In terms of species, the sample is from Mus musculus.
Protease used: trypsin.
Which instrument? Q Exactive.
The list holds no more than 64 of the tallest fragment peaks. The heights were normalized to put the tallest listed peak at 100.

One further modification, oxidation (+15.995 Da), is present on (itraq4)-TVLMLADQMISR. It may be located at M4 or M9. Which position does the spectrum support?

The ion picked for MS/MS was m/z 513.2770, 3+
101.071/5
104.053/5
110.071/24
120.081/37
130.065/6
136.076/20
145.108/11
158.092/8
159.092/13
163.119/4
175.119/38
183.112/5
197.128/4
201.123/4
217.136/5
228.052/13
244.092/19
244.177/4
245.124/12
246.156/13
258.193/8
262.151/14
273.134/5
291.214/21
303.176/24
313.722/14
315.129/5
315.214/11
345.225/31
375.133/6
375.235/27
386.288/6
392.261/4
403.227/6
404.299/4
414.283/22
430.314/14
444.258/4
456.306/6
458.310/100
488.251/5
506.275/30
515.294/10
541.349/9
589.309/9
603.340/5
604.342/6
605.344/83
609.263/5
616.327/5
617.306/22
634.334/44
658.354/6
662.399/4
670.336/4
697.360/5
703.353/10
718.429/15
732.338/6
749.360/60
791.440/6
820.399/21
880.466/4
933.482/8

The position is M4, as in (itraq4)-TVLM(ox)LADQMISR. Modification at M4 explains b(4) at 605.344, y(5) at 634.334 and y(6) at 749.360; modification at M9 does not.

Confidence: very high
Fragment ions: 101.071 is immonium Q; 104.053 is immonium M; 145.108 is whole tag; 158.092 is y(1)-NH3; 175.119 is y(1); 183.112 is int(IS-H2O); 201.123 is int(IS); 244.092 is int(DQ); 245.124 is y(2)-NH3; 246.156 is b(1); 262.151 is y(2); 315.129 is int(ADQ); 345.225 is b(2); 375.133 is int(DQM); 375.235 is y(3); 430.314 is a(3); 458.310 is b(3); 506.275 is y(4); 541.349 is b(4)-CH4SO; 605.344 is b(4); 616.327 is y(5)-H2O; 617.306 is y(5)-NH3; 634.334 is y(5); 718.429 is b(5); 732.338 is y(6)-NH3; 749.360 is y(6); 820.399 is y(7); 933.482 is y(8)